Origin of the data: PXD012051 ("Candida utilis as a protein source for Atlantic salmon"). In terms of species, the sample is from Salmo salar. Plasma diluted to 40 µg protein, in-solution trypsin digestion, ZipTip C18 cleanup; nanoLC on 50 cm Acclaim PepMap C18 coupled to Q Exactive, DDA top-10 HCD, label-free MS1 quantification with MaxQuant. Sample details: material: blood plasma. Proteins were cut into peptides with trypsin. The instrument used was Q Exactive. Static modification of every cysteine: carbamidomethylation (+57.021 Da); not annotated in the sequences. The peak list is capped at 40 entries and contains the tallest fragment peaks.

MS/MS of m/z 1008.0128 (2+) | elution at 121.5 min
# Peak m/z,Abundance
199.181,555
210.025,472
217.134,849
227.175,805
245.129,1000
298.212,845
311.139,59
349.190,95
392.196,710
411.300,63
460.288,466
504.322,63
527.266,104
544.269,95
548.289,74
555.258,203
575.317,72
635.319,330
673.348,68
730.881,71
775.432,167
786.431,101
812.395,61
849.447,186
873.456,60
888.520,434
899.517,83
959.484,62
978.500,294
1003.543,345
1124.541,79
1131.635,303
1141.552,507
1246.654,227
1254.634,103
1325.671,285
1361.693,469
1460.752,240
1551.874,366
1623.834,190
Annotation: 460.288 -> y4, 575.317 -> y5 +D, 775.432 -> y7 +TV, 888.520 -> y8 +L, 1003.543 -> y9 +D, 1131.635 -> y10 +K, 1246.654 -> y11 +D, 1361.693 -> y12 +D, 1460.752 -> y13 +V, 730.881 -> y13 2+, 1623.834 -> y14 +Y, 959.484 -> y16 2+ +FF, 245.129 -> b2 +(+26)-AF, 392.196 -> b3 +F, 555.258 -> b4 +Y, 217.134 -> a2, 527.266 -> a4, 311.139 -> internal-FY
Rank 1: (+26)-AFFYVDDKDLTVDITAR
Chance of being right: 0.85
Share of listed intensity explained: 52%; Bonds covered: 12 of 16; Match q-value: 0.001; Neutral mass: 2014.011 Da; Residues the ladder does not order: T11-V12, I14-R17